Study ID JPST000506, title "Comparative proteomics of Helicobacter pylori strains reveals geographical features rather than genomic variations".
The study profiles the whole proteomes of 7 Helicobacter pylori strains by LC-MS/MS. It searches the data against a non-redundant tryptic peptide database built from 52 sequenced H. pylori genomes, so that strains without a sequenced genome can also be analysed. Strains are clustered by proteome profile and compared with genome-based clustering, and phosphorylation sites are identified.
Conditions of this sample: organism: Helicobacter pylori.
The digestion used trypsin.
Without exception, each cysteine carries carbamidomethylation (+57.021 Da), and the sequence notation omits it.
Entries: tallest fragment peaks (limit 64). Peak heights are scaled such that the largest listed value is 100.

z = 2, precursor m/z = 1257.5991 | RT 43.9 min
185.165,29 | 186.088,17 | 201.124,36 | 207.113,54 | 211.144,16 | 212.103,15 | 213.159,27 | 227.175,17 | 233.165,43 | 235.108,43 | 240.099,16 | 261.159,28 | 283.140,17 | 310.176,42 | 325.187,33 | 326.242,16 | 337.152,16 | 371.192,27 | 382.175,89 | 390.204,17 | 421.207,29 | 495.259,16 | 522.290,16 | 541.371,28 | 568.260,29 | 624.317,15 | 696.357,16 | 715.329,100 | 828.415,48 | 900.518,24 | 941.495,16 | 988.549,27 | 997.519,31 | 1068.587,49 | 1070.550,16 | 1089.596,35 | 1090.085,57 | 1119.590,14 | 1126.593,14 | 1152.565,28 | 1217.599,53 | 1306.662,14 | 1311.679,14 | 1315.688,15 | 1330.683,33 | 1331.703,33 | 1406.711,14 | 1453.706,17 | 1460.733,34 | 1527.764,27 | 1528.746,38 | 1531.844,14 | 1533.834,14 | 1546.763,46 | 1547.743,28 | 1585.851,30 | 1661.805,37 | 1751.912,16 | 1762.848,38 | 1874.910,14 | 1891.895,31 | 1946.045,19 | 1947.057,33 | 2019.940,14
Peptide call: AYFLEQTDSEIFELIFEEYK - high
Formula: C119H168N22O38; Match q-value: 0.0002; Taxon: Helicobacter pylori
Peak labels: 207.113 a2, 227.175 int. LI, 233.165 int. FL-CO, 235.108 b2, 261.159 int. FL, 310.176 y2, 371.192 int. LEQ, 382.175 b3, 390.204 int. FLE, 421.207 y3-H2O, 495.259 b4, 568.260 y4, 715.329 y5, 828.415 y6, 941.495 y7, 1070.550 y8, 1217.599 y9, 1330.683 y10, 1528.746 y12-H2O, 1546.763 y12, 1661.805 y13, 1762.848 y14, 2019.940 y16